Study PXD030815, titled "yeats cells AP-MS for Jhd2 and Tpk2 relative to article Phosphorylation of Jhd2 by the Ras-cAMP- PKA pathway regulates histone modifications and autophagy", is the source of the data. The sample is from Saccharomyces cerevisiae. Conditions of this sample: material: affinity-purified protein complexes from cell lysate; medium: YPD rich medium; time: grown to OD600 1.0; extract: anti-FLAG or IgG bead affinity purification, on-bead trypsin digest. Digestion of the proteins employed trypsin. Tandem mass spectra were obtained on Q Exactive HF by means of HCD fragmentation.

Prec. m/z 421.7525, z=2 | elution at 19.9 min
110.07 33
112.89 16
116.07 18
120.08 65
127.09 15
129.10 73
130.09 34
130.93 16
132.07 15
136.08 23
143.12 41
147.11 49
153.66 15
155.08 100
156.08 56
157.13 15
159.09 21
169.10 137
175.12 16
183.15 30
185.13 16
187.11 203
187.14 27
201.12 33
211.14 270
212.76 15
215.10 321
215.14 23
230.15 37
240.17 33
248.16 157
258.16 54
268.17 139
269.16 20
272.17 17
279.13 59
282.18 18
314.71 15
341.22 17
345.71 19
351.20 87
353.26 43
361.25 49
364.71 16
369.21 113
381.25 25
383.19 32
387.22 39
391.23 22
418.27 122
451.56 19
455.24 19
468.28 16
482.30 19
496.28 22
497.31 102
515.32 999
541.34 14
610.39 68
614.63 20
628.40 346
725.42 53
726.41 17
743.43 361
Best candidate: VDLPGLTK (favoured, 75%); alternatively VDLPGITK (outside chance, 25%)
Leucine and isoleucine cannot be told apart here.
Precursor neutral mass: 841.490 Da
Fragment ions under the best match: int(PG-CO) 127.09; y(1)-H2O+ 129.10; y(1)-NH3+ 130.09; y(1)+ 147.11; int(PG) 155.08; int(LP-CO) 183.15; a(2)+ 187.11; y(4)-NH3++ 201.12; int(LP) 211.14; b(2)+ 215.10; y(2)-H2O+ 230.15; y(2)+ 248.16; y(5)++ 258.16; int(LPG) 268.17; y(6)++ 314.71; y(3)+ 361.25; int(PGLT) 369.21; int(LPGL) 381.25; int(DLPG) 383.19; y(4)+ 418.27; y(5)-H2O+ 497.31; y(5)+ 515.32; y(6)-H2O+ 610.39; y(6)+ 628.40; y(7)-H2O+ 725.42; y(7)+ 743.43